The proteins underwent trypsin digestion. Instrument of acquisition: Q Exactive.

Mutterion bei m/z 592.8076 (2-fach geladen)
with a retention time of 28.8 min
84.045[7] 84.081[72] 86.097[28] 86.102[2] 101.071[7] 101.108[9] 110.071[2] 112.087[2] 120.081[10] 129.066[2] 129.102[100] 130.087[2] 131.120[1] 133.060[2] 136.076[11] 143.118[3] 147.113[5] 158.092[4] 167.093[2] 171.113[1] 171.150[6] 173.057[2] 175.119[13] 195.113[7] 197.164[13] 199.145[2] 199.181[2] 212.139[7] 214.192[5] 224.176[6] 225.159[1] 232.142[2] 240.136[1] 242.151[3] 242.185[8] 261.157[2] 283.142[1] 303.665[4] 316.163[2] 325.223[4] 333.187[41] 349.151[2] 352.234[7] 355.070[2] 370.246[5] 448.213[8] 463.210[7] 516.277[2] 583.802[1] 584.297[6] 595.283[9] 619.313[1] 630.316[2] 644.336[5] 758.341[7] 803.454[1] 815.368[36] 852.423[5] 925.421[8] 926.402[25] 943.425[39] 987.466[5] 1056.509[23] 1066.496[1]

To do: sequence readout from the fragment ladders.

Charge 2+ and m/z 592.8076 put the neutral mass of the precursor at 1183.601 Da.

Here is the y series, read from the C-terminus and starting from water plus a proton (19.018):
y1 175.119: +156.101 = R
y2 232.142: +57.023 = G
y3 333.187: +101.045 = T
y4 448.213: +115.026 = D
y5 595.283: +147.070 = F
y6 758.341: +163.058 = Y
y7 815.368: +57.027 = G
y8 943.425: +128.057 = Q
y9 1056.509: +113.084 = L/I
Final y -> MH+: 128.10 = K

b series, read from the N-terminus, beginning at a proton (1.007):
b2 242.185: +241.178 = a gap, perhaps K + L/I
b3 370.246: +128.061 = Q
b 852.423: +482.177 = an unread stretch
Final b -> MH+ less water: 314.17 = a gap, perhaps K + W

With a calculated mass of 1183.599 Da, KIQGYFDTGR is the matched peptide. Caveat: nothing in these steps tells L from I.

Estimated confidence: confident
Fragment annotation: y1 = 175.119, y2 = 232.142, y3 = 333.187, y4 = 448.213, y5 = 595.283, y6 = 758.341, y7 = 815.368, y8 = 943.425, y9 = 1056.509, b2 = 242.185, b3 = 370.246, b7 = 852.423, y1-NH3 = 158.092, y3-NH3 = 316.163, y8-H2O = 925.421, y8-NH3 = 926.402, y8-H2O++ = 463.210, b2-H2O = 224.176, b2-NH3 = 225.159, b3-H2O = 352.234, a1 = 101.108, a2 = 214.192, parent-H2O++ = 583.802, parent-NH3++ = 584.297, internal-IQ = 242.151, internal-QGY = 349.151, imm. Q-NH3 = 84.045, imm. K-NH3 = 84.081, imm. L/I = 86.097, imm. Q = 101.071, imm. R-NH3 = 112.087, imm. F = 120.081, imm. Y = 136.076